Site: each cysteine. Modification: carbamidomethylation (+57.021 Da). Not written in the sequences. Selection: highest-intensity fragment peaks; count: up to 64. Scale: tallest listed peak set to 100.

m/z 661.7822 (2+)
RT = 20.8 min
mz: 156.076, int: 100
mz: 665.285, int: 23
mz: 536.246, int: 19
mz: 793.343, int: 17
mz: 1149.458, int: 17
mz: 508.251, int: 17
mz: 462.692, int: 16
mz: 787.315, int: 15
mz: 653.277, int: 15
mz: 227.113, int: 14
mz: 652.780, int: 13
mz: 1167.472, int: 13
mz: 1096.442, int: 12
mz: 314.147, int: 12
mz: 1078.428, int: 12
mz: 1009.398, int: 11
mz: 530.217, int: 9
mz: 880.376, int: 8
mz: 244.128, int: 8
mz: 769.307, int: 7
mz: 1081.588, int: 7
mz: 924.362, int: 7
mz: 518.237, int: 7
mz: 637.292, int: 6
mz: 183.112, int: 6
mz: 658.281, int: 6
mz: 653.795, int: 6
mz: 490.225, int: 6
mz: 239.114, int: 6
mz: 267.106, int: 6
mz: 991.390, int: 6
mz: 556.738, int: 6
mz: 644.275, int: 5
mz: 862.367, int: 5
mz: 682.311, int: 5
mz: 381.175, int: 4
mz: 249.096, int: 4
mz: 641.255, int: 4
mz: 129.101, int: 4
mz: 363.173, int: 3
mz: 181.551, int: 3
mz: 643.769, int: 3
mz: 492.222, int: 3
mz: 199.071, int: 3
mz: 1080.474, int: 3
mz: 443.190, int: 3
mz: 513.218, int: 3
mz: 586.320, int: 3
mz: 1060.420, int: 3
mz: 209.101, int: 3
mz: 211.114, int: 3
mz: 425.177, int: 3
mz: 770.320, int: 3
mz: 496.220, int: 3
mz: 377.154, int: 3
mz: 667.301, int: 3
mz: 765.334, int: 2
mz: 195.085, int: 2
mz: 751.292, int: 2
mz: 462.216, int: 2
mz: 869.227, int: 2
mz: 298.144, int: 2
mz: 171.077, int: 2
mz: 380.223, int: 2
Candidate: [-17.0265]-QVSTHEQSESAH
Match confidence: 99%
Modified residues: cyclisation to pyroglutamate on the N-terminus | Molecular formula: C53H79N17O23 | Calculated mass: 1321.5535 Da | Precursor error: -2.7 ppm | Share of listed intensity explained: 79% | Protein match: Filaggrin (FLG, P20930) | Species: Homo sapiens | Precursor neutral mass: 1321.550 Da | Stretches of unproven order: Q1-V2
Marked peaks:
156.076 y1
183.112 a2
209.101 y2-H2O
227.113 y2
239.114 TH internal
249.096 HE-H2O internal
267.106 HE internal
298.144 b3
314.147 y3
381.175 b4-H2O
425.177 y4-H2O
443.190 y4
462.692 y8 2+
508.251 a5
513.218 y9 2+
518.237 b5-H2O
530.217 y5
536.246 b5
556.738 y10 2+
637.292 a6
641.255 y6-NH3
652.780 prec-H2O 2+
653.277 prec-NH3 2+
658.281 y6
665.285 b6
769.307 y7-H2O
787.315 y7
793.343 b7
862.367 b8-H2O
880.376 b8
924.362 y8
1078.428 b10-H2O
1096.442 b10
1149.458 b11-H2O
1167.472 b11

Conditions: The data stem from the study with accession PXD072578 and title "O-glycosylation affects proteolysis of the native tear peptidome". Sample source (organism): Homo sapiens. Endogenous (native) tear fluid peptides were profiled to characterise circulating O-glycopeptides and how O-glycan proximity affects proteolytic cleavage. Tear fluid from two individual donors and one pooled sample was analysed label-free without enzymatic digestion. The experiment did not involve protease digestion of the sample. Instrument = Orbitrap Eclipse; fragmentation = HCD.